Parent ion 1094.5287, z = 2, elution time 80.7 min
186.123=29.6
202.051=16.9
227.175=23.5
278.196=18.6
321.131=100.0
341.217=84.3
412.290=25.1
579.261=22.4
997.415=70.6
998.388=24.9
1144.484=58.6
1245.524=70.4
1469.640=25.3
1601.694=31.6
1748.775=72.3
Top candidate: LLNVFDQLTFGMTESEDTK
Posterior probability: 90%
Mods: none
Error: +1.0 ppm
Explained intensity: 68%
Bonds covered: 8 of 18
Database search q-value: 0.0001
From protein: RQC trigger complex helicase SLH1 (SLH1, P53327)
Residues the ladder does not order: D6-L8, G11-E14, S15-K19
Fragment annotation:
341.217	b(3)
1748.775	y(15)
997.415	y(9)
1245.524	y(11)
1144.484	y(10)
1601.694	y(14)
1469.640	y(13)-NH3
227.175	b(2)
579.261	y(5)

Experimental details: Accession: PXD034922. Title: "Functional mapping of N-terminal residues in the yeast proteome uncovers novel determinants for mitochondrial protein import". The analysed material came from Saccharomyces cerevisiae. The study tests whether N-terminal acetyltransferases NatA, NatB and NatC bind translating ribosomes that make specific sets of proteins, especially mitochondrial precursors for NatC. Protein A-tagged catalytic subunits (Ard1p, Nat3p, Mak3p) were immunoprecipitated by selective translating ribosome affinity purification, with an untagged strain as control. Co-purified proteins were identified by label-free LC-MS/MS in two independent experiments. The sample: strain: BY4741; material: cells; genotype: NAT3-protein A tagged; treatment: bait Nat3p (NatB); extract: IgG affinity purification of translating ribosomes (sel-TRAP). Proteolytic enzyme: trypsin. MS2 spectra: HCD, acquired on Q Exactive.